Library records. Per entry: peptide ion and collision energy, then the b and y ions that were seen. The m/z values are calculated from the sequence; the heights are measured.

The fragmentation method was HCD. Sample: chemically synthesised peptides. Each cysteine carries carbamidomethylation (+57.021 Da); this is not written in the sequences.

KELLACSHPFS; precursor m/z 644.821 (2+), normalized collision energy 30
253.118 (16) [y2]
258.145 (17) [b2]
350.171 (100) [y3]
371.229 (27) [b3]
470.239 (30) [b8^2]
484.313 (16) [b4]
487.230 (10) [y4]
518.766 (8) [b9^2]
555.350 (11) [b5]
574.262 (10) [y5]
592.300 (29) [b10^2]
715.381 (4) [b6]
734.293 (23) [y6]
802.413 (7) [b7]
805.330 (56) [y7]
918.414 (38) [y8]
939.472 (80) [b8]
1031.498 (51) [y9]
1160.541 (32) [y10]

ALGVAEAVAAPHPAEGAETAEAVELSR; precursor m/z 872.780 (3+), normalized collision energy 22
175.119 (2) [y1]
185.128 (16) [b2]
242.150 (23) [b3]
262.151 (2) [y2]
341.218 (36) [b4]
375.235 (2) [y3]
412.255 (23) [b5]
488.259 (1) [y9^2]
504.278 (5) [y4]
541.298 (19) [b6]
603.346 (5) [y5]
612.335 (29) [b7]
674.383 (5) [y6]
692.865 (1) [b15^2]
711.404 (30) [b8]
721.375 (1) [b16^2]
756.894 (2) [b17^2]
765.376 (10) [y15^2]
782.441 (34) [b9]
803.426 (7) [y7]
821.415 (3) [b18^2]
833.905 (11) [y16^2]
853.478 (14) [b10]
871.939 (2) [b19^2]
874.463 (6) [y8]
882.432 (62) [y17^2]
917.950 (82) [y18^2]
953.469 (95) [y19^2]
971.979 (2) [b21^2]
975.511 (5) [y9]
1003.003 (57) [y20^2]
1007.497 (2) [b22^2]
1038.521 (53) [y21^2]
1103.043 (50) [y22^2]
1104.553 (10) [y10]
1138.561 (100) [y23^2]
1188.095 (5) [y24^2]
1216.606 (27) [y25^2]
1232.612 (3) [y12]
1529.744 (5) [y15]
1763.856 (2) [y17]

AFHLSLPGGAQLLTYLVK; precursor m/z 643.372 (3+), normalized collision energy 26
147.113 (14) [y1]
246.181 (22) [y2]
356.172 (6) [b3]
359.265 (13) [y3]
368.734 (2) [y6^2]
383.716 (1) [b7^2]
425.276 (1) [y7^2]
440.737 (16) [b9^2]
469.256 (8) [b4]
476.256 (42) [b10^2]
489.305 (8) [y8^2]
522.329 (21) [y4]
540.285 (50) [b11^2]
556.288 (10) [b5]
596.827 (36) [b12^2]
623.376 (66) [y5]
630.372 (28) [y12^2]
653.369 (7) [b13^2]
669.372 (39) [b6]
703.893 (6) [b14^2]
736.460 (100) [y6]
785.425 (2) [b15^2]
823.446 (8) [b8]
841.967 (6) [b16^2]
849.544 (56) [y7]
880.468 (27) [b9]
951.505 (28) [b10]
977.603 (18) [y8]
1079.563 (29) [b11]
1162.683 (4) [y11]
1192.647 (5) [b12]

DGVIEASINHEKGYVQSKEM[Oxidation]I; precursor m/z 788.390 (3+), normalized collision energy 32
132.102 (2) [y1]
173.056 (17) [b2]
272.124 (100) [b3]
279.137 (9) [y2]
376.186 (1) [y6^2]
385.208 (10) [b4]
408.180 (4) [y3]
514.251 (3) [b5]
536.275 (11) [y4]
583.278 (1) [b11^2]
585.288 (2) [b6]
599.810 (2) [y10^2]
623.307 (15) [y5]
732.861 (7) [y12^2]
751.365 (13) [y6]
789.883 (9) [y13^2]
846.425 (4) [y14^2]
850.434 (6) [y7]
889.941 (12) [y15^2]
899.447 (2) [b9]
925.459 (22) [y16^2]
989.981 (30) [y17^2]
1013.497 (1) [y8]
1046.523 (18) [y18^2]
1070.519 (6) [y9]
1198.614 (3) [y10]
1327.656 (2) [y11]

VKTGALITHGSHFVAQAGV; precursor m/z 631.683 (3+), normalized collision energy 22
118.086 (23) [y1]
175.108 (55) [y2]
228.171 (29) [b2]
246.145 (35) [y3]
329.218 (4) [b3]
374.203 (7) [y4]
445.241 (8) [y5]
461.279 (3) [b9^2]
544.309 (15) [y6]
570.361 (2) [b6]
601.836 (8) [b12^2]
675.370 (17) [b13^2]
683.445 (3) [b7]
724.904 (41) [b14^2]
760.423 (45) [b15^2]
782.915 (7) [y16^2]
784.493 (2) [b8]
824.452 (100) [b16^2]
833.439 (57) [y17^2]
859.970 (73) [b17^2]
888.481 (56) [b18^2]
897.487 (8) [y18^2]
972.490 (3) [y10]
1065.605 (1) [b11]

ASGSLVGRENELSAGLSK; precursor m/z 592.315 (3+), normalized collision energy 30
147.113 (24) [y1]
159.076 (30) [b2]
216.098 (7) [b3]
234.145 (18) [y2]
303.130 (9) [b4]
364.706 (4) [b8^2]
404.250 (6) [y4]
416.214 (6) [b5]
475.287 (10) [y5]
550.770 (4) [b11^2]
562.320 (22) [y6]
630.831 (83) [y12^2]
650.828 (3) [b13^2]
675.404 (10) [y7]
680.365 (100) [y13^2]
686.347 (4) [b14^2]
728.405 (16) [b8]
736.907 (39) [y14^2]
780.423 (29) [y15^2]
808.934 (98) [y16^2]
852.450 (23) [y17^2]
857.448 (6) [b9]

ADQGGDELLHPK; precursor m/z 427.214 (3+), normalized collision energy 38
147.113 (18) [y1]
187.071 (19) [b2]
191.116 (1) [y3^2]
244.166 (100) [y2]
315.130 (2) [b3]
372.151 (1) [b4]
381.224 (23) [y3]
454.745 (1) [y8^2]
494.309 (18) [y4]
607.393 (14) [y5]
736.435 (7) [y6]
851.462 (3) [y7]
908.484 (2) [y8]
965.505 (4) [y9]

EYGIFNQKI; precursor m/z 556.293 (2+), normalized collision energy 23
132.102 (8) [y1]
260.197 (11) [y2]
293.113 (12) [b2]
325.187 (2) [y5^2]
350.135 (10) [b3]
381.729 (3) [y6^2]
388.255 (5) [y3]
410.240 (4) [y7^2]
463.219 (5) [b4]
491.771 (6) [y8^2]
502.298 (24) [y4]
649.367 (100) [y5]
762.451 (5) [y6]
819.472 (45) [y7]
852.389 (1) [b7]
982.536 (1) [y8]

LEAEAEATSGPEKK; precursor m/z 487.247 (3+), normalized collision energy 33
147.113 (20) [y1]
243.134 (100) [b2]
251.155 (3) [y4^2]
275.208 (31) [y2]
279.666 (6) [y5^2]
314.171 (15) [b3]
323.182 (9) [y6^2]
373.706 (12) [y7^2]
404.250 (2) [y3]
409.224 (13) [y8^2]
443.214 (7) [b4]
473.746 (14) [y9^2]
501.303 (21) [y4]
509.264 (55) [y10^2]
514.251 (11) [b5]
558.325 (41) [y5]
573.786 (29) [y11^2]
609.304 (100) [y12^2]
643.293 (11) [b6]
645.357 (66) [y6]
673.825 (39) [y13^2]
714.330 (5) [b7]
746.404 (60) [y7]
817.441 (65) [y8]
946.484 (33) [y9]
1017.521 (43) [y10]
1146.564 (6) [y11]

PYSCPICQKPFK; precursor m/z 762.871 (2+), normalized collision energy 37
147.113 (40) [y1]
261.123 (100) [b2]
294.181 (40) [y2]
348.155 (56) [b3]
391.234 (91) [y3]
508.186 (28) [b4]
509.281 (22) [y8^2]
519.329 (28) [y4]
647.388 (6) [y5]
807.418 (44) [y6]
920.502 (10) [y7]
1017.555 (82) [y8]
1177.586 (8) [y9]
1264.618 (34) [y10]

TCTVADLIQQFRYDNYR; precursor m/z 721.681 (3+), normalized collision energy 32
175.119 (4) [y1]
262.086 (31) [b2]
338.182 (2) [y2]
363.133 (10) [b3]
452.225 (16) [y3]
462.202 (2) [b4]
517.246 (2) [y7^2]
567.252 (1) [y4]
581.275 (2) [y8^2]
645.305 (8) [y9^2]
701.847 (13) [y10^2]
730.315 (2) [y5]
758.389 (31) [y11^2]
815.902 (33) [y12^2]
851.421 (91) [y13^2]
856.409 (1) [b14^2]
900.955 (50) [y14^2]
951.479 (100) [y15^2]
1031.494 (2) [y16^2]